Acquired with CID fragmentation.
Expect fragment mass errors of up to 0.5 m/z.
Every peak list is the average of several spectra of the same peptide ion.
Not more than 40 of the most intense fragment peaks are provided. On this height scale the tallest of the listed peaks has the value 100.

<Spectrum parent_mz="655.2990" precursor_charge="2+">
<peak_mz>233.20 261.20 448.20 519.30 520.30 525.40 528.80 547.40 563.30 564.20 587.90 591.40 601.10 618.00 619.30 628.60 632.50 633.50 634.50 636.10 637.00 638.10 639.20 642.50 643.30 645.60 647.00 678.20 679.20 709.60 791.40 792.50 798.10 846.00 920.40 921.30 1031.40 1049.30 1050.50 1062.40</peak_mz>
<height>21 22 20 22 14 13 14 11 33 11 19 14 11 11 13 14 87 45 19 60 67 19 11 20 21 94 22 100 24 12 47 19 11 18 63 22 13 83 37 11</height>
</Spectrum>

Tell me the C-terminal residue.
It is arginine (R).

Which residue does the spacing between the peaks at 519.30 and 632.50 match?
Here the gap is 113.20, a match for leucine or isoleucine (L/I) with its residue mass of 113.08.

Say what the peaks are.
[(448.20, "y4"), (563.30, "y5"), (678.20, "y6"), (791.40, "y7"), (920.40, "y8"), (1049.30, "y9"), (525.40, "y9²⁺"), (261.20, "b2"), (519.30, "b4"), (632.50, "b5"), (233.20, "a2"), (564.20, "y5 isotope"), (633.50, "b5 isotope"), (679.20, "y6 isotope"), (792.50, "y7 isotope"), (921.30, "y8 isotope"), (1050.50, "y9 isotope")]

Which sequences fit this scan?
FLEELDDDASR, 99%

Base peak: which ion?
m/z 678.20, ion y6, the last 6 residues (DDDASR), charge 1+.

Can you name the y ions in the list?
y4, y5, y6, y7, y8 and y9.

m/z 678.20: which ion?
The peak at m/z 678.20 is y6: the last 6 residues (DDDASR), charge 1+.

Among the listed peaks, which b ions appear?
b2, b4 and b5.